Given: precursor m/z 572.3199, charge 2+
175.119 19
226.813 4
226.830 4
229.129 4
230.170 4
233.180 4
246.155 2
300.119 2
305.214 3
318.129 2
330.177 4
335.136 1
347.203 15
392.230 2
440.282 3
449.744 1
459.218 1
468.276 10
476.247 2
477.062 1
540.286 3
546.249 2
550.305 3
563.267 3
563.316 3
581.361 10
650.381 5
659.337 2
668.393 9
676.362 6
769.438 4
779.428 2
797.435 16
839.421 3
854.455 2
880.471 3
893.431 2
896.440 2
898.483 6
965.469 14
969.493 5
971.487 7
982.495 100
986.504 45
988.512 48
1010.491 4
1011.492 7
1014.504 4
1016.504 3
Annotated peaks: 175.12 (y1), 229.13 (y2-NH3), 246.16 (y2), 300.12 (internal SET-H2O), 305.21 (whole tag), 318.13 (internal SET), 330.18 (y3-NH3), 347.20 (y3), 440.28 (a1), 459.22 (y4-NH3), 468.28 (b1), 476.25 (y4), 546.25 (y5-NH3), 563.32 (prec-H2O^2), 581.36 (b2), 650.38 (b3-H2O), 659.34 (y6-NH3), 668.39 (b3), 676.36 (y6), 769.44 (a4), 779.43 (b4-H2O), 797.44 (b4), 880.47 (b5-H2O), 898.48 (b5)
Putative IDs:
1. (tmtpro)-YLSETAR (secure, 99%)
Formula: C44[13C]7H83N11[15N]2O16
Calculated mass: 1142.6256 Da
Cleavages seen: 6 of 6
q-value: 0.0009
Source protein: Uncharacterized protein (Bd3604, Q6MHE5)
Position in protein: 72-78
Organism: Bdellovibrio bacteriovorus
Order not fixed by the main ion series: none

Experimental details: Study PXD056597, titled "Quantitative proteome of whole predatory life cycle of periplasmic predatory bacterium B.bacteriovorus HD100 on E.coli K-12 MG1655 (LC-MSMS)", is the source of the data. The sample is from Bdellovibrio bacteriovorus HD100. Experimental condition: strain: HD100 and K-12 MG1655; material: cell pellet; genotype: wild type; medium: Ca/HEPES buffer. Protease: trypsin. The mass spectrometer was Orbitrap Fusion Lumos.